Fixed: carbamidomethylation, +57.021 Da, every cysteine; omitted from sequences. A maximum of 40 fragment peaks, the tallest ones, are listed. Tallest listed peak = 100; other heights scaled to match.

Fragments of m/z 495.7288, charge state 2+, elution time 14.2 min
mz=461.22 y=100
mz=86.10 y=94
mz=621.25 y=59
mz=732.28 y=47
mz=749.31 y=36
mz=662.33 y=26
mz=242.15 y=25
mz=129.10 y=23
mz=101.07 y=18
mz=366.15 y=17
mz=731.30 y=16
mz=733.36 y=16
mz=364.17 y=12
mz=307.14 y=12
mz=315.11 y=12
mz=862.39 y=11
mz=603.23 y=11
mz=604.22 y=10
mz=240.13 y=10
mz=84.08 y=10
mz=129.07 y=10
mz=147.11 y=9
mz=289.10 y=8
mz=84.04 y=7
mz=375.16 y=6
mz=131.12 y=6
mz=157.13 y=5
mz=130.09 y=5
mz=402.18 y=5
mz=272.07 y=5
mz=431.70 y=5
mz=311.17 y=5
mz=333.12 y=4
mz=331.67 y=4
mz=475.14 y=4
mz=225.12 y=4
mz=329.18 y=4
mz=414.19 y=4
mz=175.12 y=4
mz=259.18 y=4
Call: GAIQCPGCK [firm, 99%]
Elemental formula: C39H67N13O13S2; Error: +0.8 ppm; Share of listed intensity explained: 78%; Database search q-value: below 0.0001; Protein: Uncharacterized protein (KIW84_076172, A0A9D4VX10)
Explained peaks: {"imm Q-NH3": 84.04, "imm K-NH3": 84.08, "imm L/I": 86.10, "a(2)": 101.07, "b(2)": 129.07, "y(1)-H2O": 129.10, "y(1)-NH3": 130.09, "y(1)": 147.11, "b(3)": 242.15, "QC internal": 289.10, "y(2)": 307.14, "CPG internal": 315.11, "y(3)": 364.17, "y(6)++": 375.16, "IQC internal": 402.18, "y(7)++": 431.70, "y(4)": 461.22, "CPGC internal": 475.14, "y(5)-NH3": 604.22, "y(5)": 621.25, "y(6)-NH3": 732.28, "y(6)": 749.31, "y(7)": 862.39}

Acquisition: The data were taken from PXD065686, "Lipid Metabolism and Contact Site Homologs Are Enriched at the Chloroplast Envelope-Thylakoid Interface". The sample was prepared from Lathyrus oleraceus. The sample: material: chloroplast membrane fraction; extract: sucrose gradient membrane fraction, in-gel tryptic digest. The enzyme used for digestion was trypsin. Mass spectrometer: Orbitrap Eclipse.